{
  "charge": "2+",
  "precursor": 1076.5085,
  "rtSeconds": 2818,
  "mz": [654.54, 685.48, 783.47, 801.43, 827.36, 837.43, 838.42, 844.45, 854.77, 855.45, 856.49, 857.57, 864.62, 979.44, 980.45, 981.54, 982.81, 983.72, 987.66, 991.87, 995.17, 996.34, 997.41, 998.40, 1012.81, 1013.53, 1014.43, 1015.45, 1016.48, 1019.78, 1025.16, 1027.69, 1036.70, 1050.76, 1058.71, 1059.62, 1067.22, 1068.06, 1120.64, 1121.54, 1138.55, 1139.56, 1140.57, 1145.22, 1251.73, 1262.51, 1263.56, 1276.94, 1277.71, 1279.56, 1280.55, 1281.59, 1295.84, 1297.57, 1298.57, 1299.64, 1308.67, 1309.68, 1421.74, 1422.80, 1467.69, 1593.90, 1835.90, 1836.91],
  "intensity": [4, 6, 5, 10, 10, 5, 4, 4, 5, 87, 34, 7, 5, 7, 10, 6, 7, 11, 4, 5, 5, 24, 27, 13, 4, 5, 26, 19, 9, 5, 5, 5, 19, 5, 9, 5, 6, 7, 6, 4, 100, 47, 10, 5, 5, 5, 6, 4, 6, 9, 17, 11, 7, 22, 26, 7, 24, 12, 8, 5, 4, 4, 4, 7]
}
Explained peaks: 685.48 y7 | 827.36 b9-17 | 837.43 y9-18 | 844.45 b9 | 855.45 y9 | 856.49 y9 iso1 | 996.34 b11-18 | 997.41 b11-17 | 998.40 b11-17 iso1 | 1014.43 b11 | 1015.45 b11 iso1 | 1120.64 y12-18 | 1138.55 y12 | 1139.56 y12 iso1 | 1251.73 y13 | 1279.56 b14-18 | 1280.55 b14-17 | 1281.59 b14-17 iso1 | 1297.57 b14 | 1308.67 y14 | 1309.68 y14 iso1 | 1421.74 y15 | 1422.80 y15 iso1 | 1467.69 b16 | 1593.90 y17 | 1835.90 b20 | 1836.91 y19
Assignment: GNSGENGDIGLP[Oxidation]GLP[Oxidation]GPP[Oxidation]GTP[Oxidation]GK (favoured)
Measured neutral mass: 2151.002 Da

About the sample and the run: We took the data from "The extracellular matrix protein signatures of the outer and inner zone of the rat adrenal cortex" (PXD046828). The sample was obtained from Rattus norvegicus. Recorded for this sample: strain: Sprague-Dawley; extract: decellularized extracellular matrix; sex: female. Digestion of the proteins employed trypsin. Mass spectrometer LTQ Orbitrap Velos, fragmentation CID. MS2 resolution: low (0.5 m/z tolerance).